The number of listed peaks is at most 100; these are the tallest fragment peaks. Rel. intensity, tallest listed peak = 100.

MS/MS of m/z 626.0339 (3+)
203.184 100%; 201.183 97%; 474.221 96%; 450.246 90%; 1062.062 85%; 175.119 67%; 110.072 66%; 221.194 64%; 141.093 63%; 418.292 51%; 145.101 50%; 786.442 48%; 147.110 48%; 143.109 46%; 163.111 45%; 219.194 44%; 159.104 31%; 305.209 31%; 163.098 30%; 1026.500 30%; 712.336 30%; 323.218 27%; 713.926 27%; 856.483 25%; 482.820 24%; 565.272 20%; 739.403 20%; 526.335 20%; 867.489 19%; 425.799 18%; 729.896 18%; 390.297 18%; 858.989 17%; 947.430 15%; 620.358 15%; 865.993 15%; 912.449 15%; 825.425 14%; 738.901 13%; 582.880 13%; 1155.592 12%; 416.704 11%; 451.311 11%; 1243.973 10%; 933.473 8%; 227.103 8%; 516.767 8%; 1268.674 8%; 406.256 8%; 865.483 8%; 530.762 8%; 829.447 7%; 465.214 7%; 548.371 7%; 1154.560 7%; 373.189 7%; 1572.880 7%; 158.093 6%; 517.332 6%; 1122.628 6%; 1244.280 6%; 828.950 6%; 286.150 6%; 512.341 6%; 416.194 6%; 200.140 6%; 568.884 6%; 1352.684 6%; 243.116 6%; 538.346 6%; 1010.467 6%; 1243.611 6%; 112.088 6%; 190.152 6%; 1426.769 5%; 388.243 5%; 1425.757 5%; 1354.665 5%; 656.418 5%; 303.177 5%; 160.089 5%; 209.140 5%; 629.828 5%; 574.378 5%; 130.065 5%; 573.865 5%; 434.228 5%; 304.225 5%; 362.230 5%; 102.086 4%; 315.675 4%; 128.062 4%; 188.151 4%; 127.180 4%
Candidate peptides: {"[iTRAQ8plex]-LK[iTRAQ8plex]NSLFDFQR": "firm, 99%"}
Modified residues: an iTRAQ 8-plex tag on the N-terminus and an iTRAQ 8-plex tag on K2; Elemental formula: C72[13C]14H138N22[15N]2O22; Share of listed intensity explained: 29%; Bonds covered: 9 of 9; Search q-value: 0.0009; Residues whose order the peaks leave open: none
Assignments:
112.088,imm. R-17
158.093,y1-17
175.119,y1
286.150,y2-17
303.177,y2
305.209,tag ion
390.297,a1
418.292,b1
425.799,b2^2
450.246,y3
482.820,b3^2
517.332,b4-18^2
526.335,b4^2
565.272,y4
573.865,b5-18^2
574.378,b5-17^2
582.880,b5^2
620.358,prec-17^3
656.418,b6^2
712.336,y5
713.926,b7^2
729.896,y9^2
825.425,y6
912.449,y7
1026.500,y8

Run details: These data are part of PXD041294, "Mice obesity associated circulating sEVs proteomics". Conditions of this sample: organism: Mus musculus; strain: C57BL/6; material: circulating small extracellular vesicles from blood; extract: ultracentrifugation-purified small extracellular vesicles, tryptic peptides; diet: control diet and high fat diet samples mixed (iTRAQ). Protein digestion was performed with trypsin. The peptides were measured on Q Exactive.